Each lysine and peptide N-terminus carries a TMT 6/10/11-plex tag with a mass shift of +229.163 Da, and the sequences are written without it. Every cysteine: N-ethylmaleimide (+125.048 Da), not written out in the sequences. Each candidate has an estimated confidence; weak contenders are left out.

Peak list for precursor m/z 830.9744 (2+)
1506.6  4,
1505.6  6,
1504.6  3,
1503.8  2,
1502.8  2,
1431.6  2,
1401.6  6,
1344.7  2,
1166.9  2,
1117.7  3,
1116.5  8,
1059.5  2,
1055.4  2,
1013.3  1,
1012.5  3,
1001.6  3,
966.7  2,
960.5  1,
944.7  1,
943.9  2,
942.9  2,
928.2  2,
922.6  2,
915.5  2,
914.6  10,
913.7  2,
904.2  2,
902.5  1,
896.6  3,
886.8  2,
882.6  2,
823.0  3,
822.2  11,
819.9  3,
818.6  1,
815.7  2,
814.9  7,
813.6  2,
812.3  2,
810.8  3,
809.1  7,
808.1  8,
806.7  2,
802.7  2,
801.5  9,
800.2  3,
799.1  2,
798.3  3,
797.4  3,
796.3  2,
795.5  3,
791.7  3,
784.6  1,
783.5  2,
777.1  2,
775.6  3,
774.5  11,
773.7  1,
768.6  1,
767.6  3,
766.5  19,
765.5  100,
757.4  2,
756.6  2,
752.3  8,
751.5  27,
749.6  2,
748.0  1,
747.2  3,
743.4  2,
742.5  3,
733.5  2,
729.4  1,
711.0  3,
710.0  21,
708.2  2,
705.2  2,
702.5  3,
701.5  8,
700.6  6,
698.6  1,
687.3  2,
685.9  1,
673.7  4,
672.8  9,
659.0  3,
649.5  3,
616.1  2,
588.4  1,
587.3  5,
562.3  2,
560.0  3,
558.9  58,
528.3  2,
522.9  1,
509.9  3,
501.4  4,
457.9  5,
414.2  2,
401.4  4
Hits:
1) KITISDCGQL [almost certain, 99%]
Precursor mass error: +4.3 ppm
Explained intensity: 45%
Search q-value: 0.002
Organism: Mus musculus
Measured neutral mass: 1659.934 Da
Order taken from the database: I2-T3
Explained peaks: 558.9 = b6^2+; 587.3 = b1; 588.4 = b1 isotope; 672.8 = b7^2+; 701.5 = b8^2+; 747.2 = y6; 765.5 = b9^2+; 801.5 = b3; 822.2 = p-H2O^2+; 896.6 = b4-H2O; 914.6 = b4; 915.5 = b4 isotope; 1001.6 = b5; 1116.5 = b6; 1117.7 = b6 isotope; 1401.6 = b8

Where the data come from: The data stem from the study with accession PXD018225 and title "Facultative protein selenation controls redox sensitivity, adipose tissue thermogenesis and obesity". The sample material stems from Mus musculus. Proteolysis was carried out with trypsin. Acquisition: CID on LTQ Orbitrap Velos. Expect fragment mass errors of up to 0.5 m/z.